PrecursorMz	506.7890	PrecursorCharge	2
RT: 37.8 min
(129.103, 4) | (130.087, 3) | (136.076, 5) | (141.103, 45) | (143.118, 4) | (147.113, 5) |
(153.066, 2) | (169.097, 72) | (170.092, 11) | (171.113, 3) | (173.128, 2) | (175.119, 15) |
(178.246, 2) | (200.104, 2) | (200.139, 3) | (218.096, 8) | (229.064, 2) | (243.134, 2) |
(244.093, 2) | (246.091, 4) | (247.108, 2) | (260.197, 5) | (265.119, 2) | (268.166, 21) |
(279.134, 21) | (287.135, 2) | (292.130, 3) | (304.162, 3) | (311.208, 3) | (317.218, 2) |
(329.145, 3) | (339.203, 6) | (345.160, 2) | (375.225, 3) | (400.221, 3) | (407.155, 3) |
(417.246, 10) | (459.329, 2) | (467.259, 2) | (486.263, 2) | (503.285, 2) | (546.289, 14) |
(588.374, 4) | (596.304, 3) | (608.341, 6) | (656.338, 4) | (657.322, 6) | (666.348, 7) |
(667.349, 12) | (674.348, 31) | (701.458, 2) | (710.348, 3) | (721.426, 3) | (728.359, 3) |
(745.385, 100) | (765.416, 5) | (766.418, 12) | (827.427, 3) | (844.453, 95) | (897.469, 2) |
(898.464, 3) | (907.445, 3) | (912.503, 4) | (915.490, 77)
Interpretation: [Gln->pyro-Glu]-QEALEAIKK (70%); something else (30%)
Precursor neutral mass: 1011.563 Da
Fragment annotation:
- 147.113: y1
- 459.329: y4
- 588.374: y5
- 701.458: y6
- 129.103: y1-H2O
- 130.087: y1-NH3
Probably mixed in: NMVYQDLK/2 at m/z 505.75, with b2 246.091, y2 260.197, b3 345.160, y3 375.225, y4 503.285, y5 666.348, y6 765.416

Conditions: The specimen is from Moorella thermoacetica ATCC 39073. Proteins extracted with 1% SDS and 8 M urea, sonicated, trypsin digested, C18 spin column cleanup; EASY-nano-LC 1200 coupled to Orbitrap Fusion Lumos, DDA, label-free. Recorded for this sample: strain: ATCC 39073. Proteolytic enzyme: trypsin. The fragmentation method was HCD, and the measurements were made on Orbitrap Fusion Lumos.